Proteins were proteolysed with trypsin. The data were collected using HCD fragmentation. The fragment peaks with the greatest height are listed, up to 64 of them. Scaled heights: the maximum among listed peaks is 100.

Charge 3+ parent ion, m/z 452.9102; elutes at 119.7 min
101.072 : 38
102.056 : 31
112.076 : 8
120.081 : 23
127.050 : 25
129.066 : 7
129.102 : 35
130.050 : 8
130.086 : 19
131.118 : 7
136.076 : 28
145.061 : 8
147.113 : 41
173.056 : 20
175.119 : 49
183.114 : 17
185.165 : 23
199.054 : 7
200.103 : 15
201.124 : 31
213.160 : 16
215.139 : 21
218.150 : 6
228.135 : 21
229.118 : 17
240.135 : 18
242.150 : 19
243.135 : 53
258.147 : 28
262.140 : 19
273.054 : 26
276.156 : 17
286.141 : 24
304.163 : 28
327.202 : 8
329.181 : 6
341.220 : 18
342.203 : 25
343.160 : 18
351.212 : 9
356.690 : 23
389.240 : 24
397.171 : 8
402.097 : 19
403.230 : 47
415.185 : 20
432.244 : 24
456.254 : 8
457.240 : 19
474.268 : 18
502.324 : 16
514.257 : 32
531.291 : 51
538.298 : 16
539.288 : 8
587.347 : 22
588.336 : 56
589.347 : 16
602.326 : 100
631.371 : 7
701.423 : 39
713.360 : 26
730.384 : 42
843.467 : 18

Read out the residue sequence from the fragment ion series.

A precursor at m/z 452.9102 with charge 3+ means a neutral mass of 1355.709 Da.

y ladder from the C-terminus, baseline water + proton = 19.018:
y1 175.119: +156.101 = R
y2 304.163: +129.044 = E
y3 403.230: +99.067 = V
y4 531.291: +128.061 = Q
y5 602.326: +71.035 = A
y6 730.384: +128.058 = Q
y7 843.467: +113.083 = L/I
From the last y ion to the intact peptide (MH+): 513.25 = an unassigned stretch

The b ions, taken from the N-terminus, build up from a proton (1.007):
b2 173.056: +172.049 = a gap, perhaps D + G
b3 286.141: +113.085 = L/I
b4 415.185: +129.044 = E
b5 514.257: +99.072 = V

Partial sequence: [172.049]LEVLQAQVER. Each L may be isoleucine.

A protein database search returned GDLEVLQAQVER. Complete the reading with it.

172.049 Da is GD, whose residues add up to 172.048.
The peptide's calculated mass is 1355.704 Da.

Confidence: almost certain
Identified fragments: [(101.072, "Q immonium"), (102.056, "E immonium"), (145.061, "a2+"), (173.056, "b2+"), (175.119, "y1+"), (258.147, "a3+"), (286.141, "b3+"), (304.163, "y2+"), (341.220, "int VLQ"), (342.203, "int LEV"), (356.690, "y6-H2O++"), (397.171, "b4-H2O+"), (403.230, "y3+"), (415.185, "b4+"), (514.257, "b5+"), (531.291, "y4+"), (602.326, "y5+"), (713.360, "y6-NH3+"), (730.384, "y6+"), (843.467, "y7+")]